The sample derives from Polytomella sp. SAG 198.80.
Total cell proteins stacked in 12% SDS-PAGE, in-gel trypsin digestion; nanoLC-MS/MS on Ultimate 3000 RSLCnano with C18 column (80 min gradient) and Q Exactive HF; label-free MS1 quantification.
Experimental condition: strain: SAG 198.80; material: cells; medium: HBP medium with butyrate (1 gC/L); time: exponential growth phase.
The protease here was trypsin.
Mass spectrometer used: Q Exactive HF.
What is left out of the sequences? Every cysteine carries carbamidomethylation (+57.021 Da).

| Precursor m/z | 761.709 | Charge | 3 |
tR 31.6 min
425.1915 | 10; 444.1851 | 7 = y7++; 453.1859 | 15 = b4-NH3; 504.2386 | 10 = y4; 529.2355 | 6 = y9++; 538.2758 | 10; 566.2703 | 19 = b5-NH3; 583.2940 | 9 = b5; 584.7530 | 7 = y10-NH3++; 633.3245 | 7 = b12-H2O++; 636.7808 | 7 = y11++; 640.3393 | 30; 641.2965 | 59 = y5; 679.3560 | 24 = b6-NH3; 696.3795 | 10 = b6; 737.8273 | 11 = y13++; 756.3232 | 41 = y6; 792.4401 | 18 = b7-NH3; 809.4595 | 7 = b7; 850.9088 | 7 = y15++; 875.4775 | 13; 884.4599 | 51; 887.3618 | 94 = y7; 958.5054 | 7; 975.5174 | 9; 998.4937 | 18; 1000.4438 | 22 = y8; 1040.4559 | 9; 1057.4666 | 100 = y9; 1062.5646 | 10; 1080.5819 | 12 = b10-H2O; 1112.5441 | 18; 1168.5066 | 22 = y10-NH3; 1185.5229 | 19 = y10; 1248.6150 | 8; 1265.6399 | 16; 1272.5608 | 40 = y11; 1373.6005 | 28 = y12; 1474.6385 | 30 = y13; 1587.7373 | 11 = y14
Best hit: QFGHIILTTSQGIMDHEEAR
Estimated confidence: 99%
Close rivals: none
Modified residues: none
Monoisotopic mass: 2282.1114 Da
Explained intensity: 75%
Bond coverage: 12 of 19
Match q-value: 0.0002
Protein match: 30S ribosomal protein S8, chloroplastic (PPAR00522_LOCUS7268, A0A7S0YBE7)
Location: 98-117
Neutral mass: 2282.105 Da